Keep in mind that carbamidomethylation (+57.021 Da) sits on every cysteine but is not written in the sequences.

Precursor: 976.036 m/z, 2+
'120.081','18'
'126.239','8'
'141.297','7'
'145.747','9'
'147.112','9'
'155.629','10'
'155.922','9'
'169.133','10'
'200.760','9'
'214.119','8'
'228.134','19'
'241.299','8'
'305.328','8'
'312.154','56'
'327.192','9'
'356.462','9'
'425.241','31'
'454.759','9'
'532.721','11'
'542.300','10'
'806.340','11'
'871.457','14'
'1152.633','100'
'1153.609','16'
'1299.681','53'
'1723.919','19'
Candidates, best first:
* VQPVDIFPALSLEGVPNR, fairly high
Formula: C89H143N23O26
Explained intensity: 60%
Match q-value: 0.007
Taxon: Dictyostelium discoideum
Observed mass: 1950.057 Da
Order taken from the database: V1-Q2, P3-I6, P8-L10, S11-E13, G14-R18
Labelled peaks:
- 120.081: F immonium
- 228.134: b_2
- 312.154: internal PVD
- 542.300: y_5
- 871.457: y_8
- 1152.633: y_11
- 1299.681: y_12
- 1723.919: y_16

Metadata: The study covers Dictyostelium discoideum and Salmonella enterica subsp. enterica serovar Typhimurium str. 14028S. Sample conditions: fraction: gel slice 4. Digestion was done with trypsin. The fragmentation method was HCD, and the measurements were made on Q Exactive.